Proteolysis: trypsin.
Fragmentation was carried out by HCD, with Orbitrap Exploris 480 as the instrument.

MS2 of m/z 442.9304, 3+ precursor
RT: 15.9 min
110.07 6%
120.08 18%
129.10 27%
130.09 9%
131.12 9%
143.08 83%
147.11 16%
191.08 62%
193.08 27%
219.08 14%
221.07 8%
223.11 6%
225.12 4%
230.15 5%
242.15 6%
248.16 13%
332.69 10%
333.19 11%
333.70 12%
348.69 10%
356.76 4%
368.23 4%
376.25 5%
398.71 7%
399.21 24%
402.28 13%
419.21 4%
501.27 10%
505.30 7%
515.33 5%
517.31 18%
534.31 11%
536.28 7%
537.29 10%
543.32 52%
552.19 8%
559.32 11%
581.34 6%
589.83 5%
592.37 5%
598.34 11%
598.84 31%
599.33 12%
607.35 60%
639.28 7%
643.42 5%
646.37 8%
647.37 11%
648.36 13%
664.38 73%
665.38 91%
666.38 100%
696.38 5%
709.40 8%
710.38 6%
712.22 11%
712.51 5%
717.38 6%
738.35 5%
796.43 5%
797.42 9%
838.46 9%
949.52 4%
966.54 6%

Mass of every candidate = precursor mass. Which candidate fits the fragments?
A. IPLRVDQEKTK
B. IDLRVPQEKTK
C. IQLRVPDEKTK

The answer is C. Counting the matched b and y ions gives 5 for A, 5 for B and 8 for C.

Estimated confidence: near certain, 99%
Fragment annotation:
mz,ion
129.10,y1-H2O
130.09,y1-NH3
147.11,y1
225.12,b2-NH3
230.15,y2-H2O
242.15,b2
248.16,y2
376.25,y3
505.30,y4
543.32,y9++
598.34,y10-H2O++
598.84,y10-NH3++
607.35,y10++
717.38,y6